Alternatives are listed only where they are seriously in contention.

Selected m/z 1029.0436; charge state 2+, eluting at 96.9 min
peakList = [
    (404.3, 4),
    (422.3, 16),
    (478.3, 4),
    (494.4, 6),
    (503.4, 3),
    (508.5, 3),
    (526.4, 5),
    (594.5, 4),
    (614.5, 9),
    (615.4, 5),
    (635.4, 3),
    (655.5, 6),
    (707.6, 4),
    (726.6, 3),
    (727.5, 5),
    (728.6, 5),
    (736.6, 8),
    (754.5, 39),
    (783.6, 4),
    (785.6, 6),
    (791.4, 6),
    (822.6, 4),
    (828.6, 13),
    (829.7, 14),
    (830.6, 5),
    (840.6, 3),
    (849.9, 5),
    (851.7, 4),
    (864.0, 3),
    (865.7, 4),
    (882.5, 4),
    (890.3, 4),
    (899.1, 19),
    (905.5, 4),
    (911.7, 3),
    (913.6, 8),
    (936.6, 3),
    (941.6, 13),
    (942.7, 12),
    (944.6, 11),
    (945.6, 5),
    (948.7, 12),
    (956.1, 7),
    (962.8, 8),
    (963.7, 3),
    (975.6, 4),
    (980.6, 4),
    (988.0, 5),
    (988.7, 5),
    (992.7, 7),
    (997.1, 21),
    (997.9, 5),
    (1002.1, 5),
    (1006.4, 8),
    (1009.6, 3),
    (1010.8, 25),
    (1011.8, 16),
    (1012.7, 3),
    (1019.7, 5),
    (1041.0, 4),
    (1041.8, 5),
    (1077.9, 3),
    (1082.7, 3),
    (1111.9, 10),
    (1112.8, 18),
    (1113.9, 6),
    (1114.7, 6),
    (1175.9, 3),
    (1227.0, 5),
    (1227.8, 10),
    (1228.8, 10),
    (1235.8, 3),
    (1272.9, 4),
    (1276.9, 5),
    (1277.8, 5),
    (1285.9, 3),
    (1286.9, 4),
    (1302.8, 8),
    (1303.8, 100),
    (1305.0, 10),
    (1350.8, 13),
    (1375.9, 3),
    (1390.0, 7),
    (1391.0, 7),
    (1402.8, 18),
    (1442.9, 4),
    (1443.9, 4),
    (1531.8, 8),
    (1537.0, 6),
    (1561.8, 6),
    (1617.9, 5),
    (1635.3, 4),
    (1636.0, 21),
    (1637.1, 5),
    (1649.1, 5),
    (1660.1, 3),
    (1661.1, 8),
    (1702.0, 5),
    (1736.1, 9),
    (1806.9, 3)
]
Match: FLK(+8)EEVPEEYYTVPLGK(+8) (confidence 0.99)
Modified residues: a heavy SILAC label on K3 and a heavy SILAC label on K17
Formula: C85[13C]12H145N15[15N]4O29
Theoretical neutral mass: 2056.0740 Da
Precursor mass error: -0.6 ppm
Bonds covered: 10 of 16
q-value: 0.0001
Protein's organism: Staphylococcus aureus
Neutral mass: 2056.073 Da
Order taken from the database: F1-L2, K3-E4, Y11-T12, P14-K17
Assigned peaks: [(422.3, "y_4"), (503.4, "y_5-H2O"), (508.5, "b_4-H2O"), (526.4, "b_4"), (655.5, "b_5"), (726.6, "a_6"), (736.6, "b_6-H2O"), (754.5, "b_6"), (785.6, "y_7"), (851.7, "b_7"), (899.1, "y_15^2"), (948.7, "y_8"), (980.6, "b_8"), (1272.9, "b_10"), (1303.8, "y_11"), (1305.0, "y_11 iso1"), (1402.8, "y_12"), (1531.8, "y_13"), (1537.0, "b_12"), (1617.9, "b_13-H2O"), (1636.0, "b_13"), (1637.1, "b_13 iso1")]

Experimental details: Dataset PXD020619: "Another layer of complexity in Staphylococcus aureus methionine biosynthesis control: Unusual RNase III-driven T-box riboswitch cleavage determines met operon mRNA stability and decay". Biological source: Staphylococcus aureus subsp. aureus str. Newman. The digestion used trypsin. MS2 fragmentation method: CID. Fragment m/z values are accurate only to about 0.5.